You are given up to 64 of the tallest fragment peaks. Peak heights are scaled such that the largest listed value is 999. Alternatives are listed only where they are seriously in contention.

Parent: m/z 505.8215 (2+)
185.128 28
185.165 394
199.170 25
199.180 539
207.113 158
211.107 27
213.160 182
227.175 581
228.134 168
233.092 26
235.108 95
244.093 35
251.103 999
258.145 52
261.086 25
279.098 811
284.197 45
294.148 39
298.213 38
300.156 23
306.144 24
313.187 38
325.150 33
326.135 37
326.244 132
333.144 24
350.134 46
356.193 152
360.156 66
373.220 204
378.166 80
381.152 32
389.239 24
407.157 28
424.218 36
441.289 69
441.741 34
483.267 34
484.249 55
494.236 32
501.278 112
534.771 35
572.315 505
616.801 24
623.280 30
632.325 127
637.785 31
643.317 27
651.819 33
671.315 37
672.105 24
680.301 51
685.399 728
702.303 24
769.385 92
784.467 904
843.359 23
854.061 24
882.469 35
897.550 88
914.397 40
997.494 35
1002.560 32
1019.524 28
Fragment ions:
* 373.220 = y3
* 501.278 = y4
* 572.315 = y5
* 685.399 = y6
* 784.467 = y7
* 897.550 = y8
* 227.175 = b2
* 326.244 = b3
* 356.193 = y3-NH3
* 483.267 = y4-H2O
* 484.249 = y4-NH3
* 199.180 = a2
* 185.128 = internal LA
* 313.187 = internal LAQ
Proposed peptides:
1. LLVLAQPTR, 0.99
Modified residues: none; Calculated monoisotopic mass: 1009.6284 Da; Error: +0.0 ppm; Matched intensity: 48%; From protein: ABC transporter, ATP-binding protein (CT1197.1, Q4W545); Location: 426-434; Observed mass: 1009.628 Da
Further peaks fit a co-eluting peptide: VLAYADLHGADLEK (3+, m/z 505.60): b2 213.160, b3 284.197, y3 389.239, y6 632.325, y7 769.385, y8 882.469, y9 997.494

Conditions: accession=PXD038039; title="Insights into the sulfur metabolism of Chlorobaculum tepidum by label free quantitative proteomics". The sample under study is from Chlorobaculum tepidum TLS. Proteins were digested with trypsin. Precursor fragmentation: HCD.